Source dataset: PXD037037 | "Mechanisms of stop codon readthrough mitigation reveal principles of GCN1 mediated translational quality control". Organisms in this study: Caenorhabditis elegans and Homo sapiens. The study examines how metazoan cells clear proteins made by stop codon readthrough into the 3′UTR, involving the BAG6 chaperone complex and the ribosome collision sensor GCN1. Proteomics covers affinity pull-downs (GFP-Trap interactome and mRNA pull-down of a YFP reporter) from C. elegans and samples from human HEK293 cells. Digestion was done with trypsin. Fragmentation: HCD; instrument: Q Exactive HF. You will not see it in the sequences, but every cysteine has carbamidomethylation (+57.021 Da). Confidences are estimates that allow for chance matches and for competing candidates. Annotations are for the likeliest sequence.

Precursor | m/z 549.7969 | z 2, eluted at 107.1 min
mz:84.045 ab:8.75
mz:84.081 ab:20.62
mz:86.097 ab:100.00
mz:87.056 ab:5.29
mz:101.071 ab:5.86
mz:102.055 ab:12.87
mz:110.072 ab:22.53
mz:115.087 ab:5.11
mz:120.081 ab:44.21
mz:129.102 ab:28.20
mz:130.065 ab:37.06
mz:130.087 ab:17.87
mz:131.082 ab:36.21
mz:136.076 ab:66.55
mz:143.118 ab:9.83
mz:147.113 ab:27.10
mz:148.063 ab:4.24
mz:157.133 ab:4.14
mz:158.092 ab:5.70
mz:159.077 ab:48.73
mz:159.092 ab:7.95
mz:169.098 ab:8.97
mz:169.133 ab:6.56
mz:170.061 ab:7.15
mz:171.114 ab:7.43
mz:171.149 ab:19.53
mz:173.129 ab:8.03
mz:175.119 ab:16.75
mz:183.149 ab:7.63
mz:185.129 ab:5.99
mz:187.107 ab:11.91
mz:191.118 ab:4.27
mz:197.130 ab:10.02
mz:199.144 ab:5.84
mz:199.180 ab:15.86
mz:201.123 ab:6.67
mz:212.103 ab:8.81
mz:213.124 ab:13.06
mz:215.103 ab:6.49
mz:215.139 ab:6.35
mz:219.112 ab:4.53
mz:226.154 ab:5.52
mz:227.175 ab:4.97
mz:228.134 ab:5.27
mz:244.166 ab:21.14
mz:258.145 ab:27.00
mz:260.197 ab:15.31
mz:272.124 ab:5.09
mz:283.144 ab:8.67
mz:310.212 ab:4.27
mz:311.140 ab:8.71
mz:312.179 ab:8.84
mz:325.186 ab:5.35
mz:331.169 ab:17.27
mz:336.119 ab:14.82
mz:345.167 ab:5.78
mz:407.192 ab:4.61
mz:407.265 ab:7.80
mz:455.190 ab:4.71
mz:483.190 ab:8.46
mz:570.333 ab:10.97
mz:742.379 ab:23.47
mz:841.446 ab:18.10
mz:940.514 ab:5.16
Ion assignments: y1 at 147.113; y2 at 260.197; y3 at 407.265; y4 at 570.333; y6 at 742.379; y7 at 841.446; y8 at 940.514; b2 at 159.077; b3 at 258.145; y1-H2O at 129.102; y1-NH3 at 130.087; a2 at 131.082; internal AV-CO at 143.118; internal AV at 171.114; internal VV-CO at 171.149; internal VV at 199.144; internal VGD at 272.124; internal YF-CO at 283.144; internal YF at 311.140; internal GDY at 336.119; internal GDYF at 483.190; K-NH3 immonium at 84.081; L/I immonium at 86.097; F immonium at 120.081; Y immonium at 136.076
Ranked matches:
  SAVVGDYFLK	0.99
PTMs: none | Chemical formula: C52H79N11O15 | Calculated monoisotopic mass: 1097.5757 Da | Matched intensity: 62% | Backbone bonds with an ion: 7 of 9 | Neutral mass: 1097.579 Da | Residues the ladder does not order: S1-A2, G5-D6